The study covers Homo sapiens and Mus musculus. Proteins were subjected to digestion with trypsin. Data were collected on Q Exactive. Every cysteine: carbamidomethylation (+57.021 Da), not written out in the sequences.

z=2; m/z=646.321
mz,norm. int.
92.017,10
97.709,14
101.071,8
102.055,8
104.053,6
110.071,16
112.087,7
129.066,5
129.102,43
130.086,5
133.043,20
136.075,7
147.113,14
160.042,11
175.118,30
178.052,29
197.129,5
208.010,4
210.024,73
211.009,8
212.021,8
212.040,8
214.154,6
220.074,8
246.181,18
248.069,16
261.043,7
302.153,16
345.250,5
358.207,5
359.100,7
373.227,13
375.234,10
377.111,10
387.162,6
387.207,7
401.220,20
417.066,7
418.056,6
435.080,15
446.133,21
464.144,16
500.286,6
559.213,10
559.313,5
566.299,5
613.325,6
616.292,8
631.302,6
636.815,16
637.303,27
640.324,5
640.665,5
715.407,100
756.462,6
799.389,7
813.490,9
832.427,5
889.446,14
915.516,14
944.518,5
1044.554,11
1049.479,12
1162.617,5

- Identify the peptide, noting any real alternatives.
  CSESIPKDSLR [0.99]

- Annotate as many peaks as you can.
  102.055 = imm E, 112.087 = imm R-NH3, 133.043 = a1+, 175.118 = y1+, 220.074 = a2+, 248.069 = b2+, 358.207 = y6++, 359.100 = b3-H2O+, 375.234 = y3+, 377.111 = b3+, 446.133 = b4-H2O+, 464.144 = b4+, 559.213 = b5-H2O+, 566.299 = y10++, 715.407 = y6+, 915.516 = y8+

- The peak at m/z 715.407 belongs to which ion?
  The annotation at m/z 715.407 is y6+, which stands for the last 6 residues (PKDSLR), charge 1+.

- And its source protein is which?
  Poly [ADP-ribose] polymerase 1 (PARP1, P09874, Homo sapiens), residues 24 to 34; it is shared, with other genes numbering 1.

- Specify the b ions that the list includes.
  b2, b3 and b4.

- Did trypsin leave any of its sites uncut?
  Uncut after K7; total 1.